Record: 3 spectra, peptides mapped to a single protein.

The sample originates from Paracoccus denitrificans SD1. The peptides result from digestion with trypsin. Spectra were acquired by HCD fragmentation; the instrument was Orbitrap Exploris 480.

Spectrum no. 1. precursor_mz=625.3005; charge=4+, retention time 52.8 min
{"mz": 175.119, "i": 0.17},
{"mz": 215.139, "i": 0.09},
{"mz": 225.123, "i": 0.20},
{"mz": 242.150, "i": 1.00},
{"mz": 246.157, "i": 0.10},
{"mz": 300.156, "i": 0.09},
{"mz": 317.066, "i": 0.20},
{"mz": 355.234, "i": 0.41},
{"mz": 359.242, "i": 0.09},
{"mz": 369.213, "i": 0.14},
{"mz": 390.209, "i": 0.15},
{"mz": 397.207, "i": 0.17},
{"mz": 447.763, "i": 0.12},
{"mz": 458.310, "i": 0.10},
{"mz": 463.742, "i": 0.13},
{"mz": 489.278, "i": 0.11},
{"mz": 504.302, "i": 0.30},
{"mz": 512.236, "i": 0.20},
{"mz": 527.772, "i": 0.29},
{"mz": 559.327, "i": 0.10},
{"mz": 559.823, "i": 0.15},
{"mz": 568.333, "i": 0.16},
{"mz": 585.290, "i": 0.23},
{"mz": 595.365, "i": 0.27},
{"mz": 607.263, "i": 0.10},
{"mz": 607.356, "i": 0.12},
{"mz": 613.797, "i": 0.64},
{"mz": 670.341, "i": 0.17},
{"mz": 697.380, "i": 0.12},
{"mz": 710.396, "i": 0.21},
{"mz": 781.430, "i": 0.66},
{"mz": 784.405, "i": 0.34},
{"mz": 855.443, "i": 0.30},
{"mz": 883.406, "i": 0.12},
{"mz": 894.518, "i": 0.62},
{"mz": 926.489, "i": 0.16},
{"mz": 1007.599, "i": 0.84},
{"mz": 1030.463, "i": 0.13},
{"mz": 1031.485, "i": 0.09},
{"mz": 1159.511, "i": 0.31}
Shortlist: {"GGPGLHYGGSFELGN(deam)GAAASAHVSQR": "98%"}
Peak assignments:
ion	m/z
y1+	175.119
y3+	390.209
y4+	489.278
y6+	697.380
y7+	784.405
y8+	855.443
y9++	463.742
y11++	527.772
y12++	585.290
y13++	613.797
y14++	670.341
b10+	883.406
b12+	1159.511
ELG internal	300.156

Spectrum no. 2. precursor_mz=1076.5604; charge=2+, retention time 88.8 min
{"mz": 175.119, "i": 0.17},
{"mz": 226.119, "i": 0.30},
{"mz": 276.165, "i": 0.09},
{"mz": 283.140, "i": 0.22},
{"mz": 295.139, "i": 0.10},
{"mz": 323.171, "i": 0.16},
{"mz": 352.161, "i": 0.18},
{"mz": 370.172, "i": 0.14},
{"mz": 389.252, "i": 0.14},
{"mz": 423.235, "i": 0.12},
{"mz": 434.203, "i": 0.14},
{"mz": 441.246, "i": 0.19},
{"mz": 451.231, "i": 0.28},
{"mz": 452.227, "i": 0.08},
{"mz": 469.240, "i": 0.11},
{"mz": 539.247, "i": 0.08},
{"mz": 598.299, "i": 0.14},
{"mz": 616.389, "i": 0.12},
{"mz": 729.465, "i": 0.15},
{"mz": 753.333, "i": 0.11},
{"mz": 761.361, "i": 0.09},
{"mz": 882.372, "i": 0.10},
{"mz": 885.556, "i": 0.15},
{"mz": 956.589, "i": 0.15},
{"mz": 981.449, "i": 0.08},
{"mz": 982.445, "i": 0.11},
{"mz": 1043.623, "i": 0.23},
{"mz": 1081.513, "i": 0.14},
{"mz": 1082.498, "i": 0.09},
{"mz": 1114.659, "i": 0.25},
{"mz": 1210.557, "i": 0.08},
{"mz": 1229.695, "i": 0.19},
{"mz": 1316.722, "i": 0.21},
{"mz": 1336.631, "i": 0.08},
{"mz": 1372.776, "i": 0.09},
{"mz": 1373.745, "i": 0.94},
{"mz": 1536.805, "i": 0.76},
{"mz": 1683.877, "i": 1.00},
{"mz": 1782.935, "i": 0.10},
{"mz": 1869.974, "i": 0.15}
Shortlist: {"GPQSVFYGSN(deam)ASAGVINIITR": "90%"}
Peak assignments:
ion	m/z
y1+	175.119
y2+	276.165
y3+	389.252
y6+	729.465
y8+	885.556
y9+	956.589
y10+	1043.623
y11+	1114.659
y12+	1229.695
y13+	1316.722
y14+	1373.745
y15+	1536.805
y16+	1683.877
y17+	1782.935
y18+	1869.974
b3+	283.140
b4+	370.172
b5+	469.240
b4-H2O+	352.161
b5-H2O+	451.231
b6-H2O+	598.299
b7-H2O+	761.361
a5+	441.246
PQ internal	226.119

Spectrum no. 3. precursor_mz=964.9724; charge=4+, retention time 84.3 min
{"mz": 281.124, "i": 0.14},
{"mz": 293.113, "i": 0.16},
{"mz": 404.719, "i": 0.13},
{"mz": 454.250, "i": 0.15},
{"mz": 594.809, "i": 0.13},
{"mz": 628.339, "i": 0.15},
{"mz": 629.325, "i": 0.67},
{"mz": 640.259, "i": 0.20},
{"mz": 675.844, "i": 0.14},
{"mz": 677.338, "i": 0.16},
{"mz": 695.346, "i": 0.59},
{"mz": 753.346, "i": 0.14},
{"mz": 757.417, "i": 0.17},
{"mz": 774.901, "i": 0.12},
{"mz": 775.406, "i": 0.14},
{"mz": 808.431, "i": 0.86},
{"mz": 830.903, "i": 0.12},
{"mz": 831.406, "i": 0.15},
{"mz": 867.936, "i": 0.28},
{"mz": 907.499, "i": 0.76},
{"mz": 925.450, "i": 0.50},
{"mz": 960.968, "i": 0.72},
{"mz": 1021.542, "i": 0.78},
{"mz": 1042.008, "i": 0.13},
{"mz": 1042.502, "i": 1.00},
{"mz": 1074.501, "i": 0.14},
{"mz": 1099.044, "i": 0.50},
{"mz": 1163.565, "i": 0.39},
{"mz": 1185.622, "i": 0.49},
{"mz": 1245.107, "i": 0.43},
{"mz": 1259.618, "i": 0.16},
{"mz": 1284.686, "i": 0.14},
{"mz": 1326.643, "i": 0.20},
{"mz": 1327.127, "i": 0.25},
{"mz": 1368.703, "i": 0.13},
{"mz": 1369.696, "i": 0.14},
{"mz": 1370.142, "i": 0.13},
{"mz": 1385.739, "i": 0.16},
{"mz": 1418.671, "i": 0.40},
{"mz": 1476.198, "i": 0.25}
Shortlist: {"LHASAGSALVNPSYYELYADDAYTVGNSGLKPEIN(deam)R": "90%"}
Peak assignments:
ion	m/z
y5+	629.325
y6+	757.417
y11+	1185.622
y12+	1284.686
y13+	1385.739
y14++	774.901
y16++	867.936
y17++	925.450
y18++	960.968
y19++	1042.502
y20++	1099.044
y21++	1163.565
y24++	1370.142
y25++	1418.671
b8+	695.346
b9+	808.431
b9++	404.719
b10+	907.499
b10++	454.250
b11+	1021.542
b14+	1368.703
b16++	830.903
b8-H2O+	677.338
b13-NH3++	594.809
b14-H2O++	675.844
YE internal	293.113
PSYYE internal	640.259
PSYYEL internal	753.346
y14++ 13C	775.406
b16++ 13C	831.406
b14+ 13C	1369.696

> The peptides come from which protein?
TonB-dependent receptor (Pden_1368, A1B1S5).

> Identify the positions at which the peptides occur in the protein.
GPQSVFYGSNASAGVINIITR (135-155), GGPGLHYGGSFELGNGAAASAHVSQR (157-182), LHASAGSALVNPSYYELYADDAYTVGNSGLKPEINR (405-440).

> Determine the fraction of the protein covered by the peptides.
Coverage by residue: 83 of 627 (13%).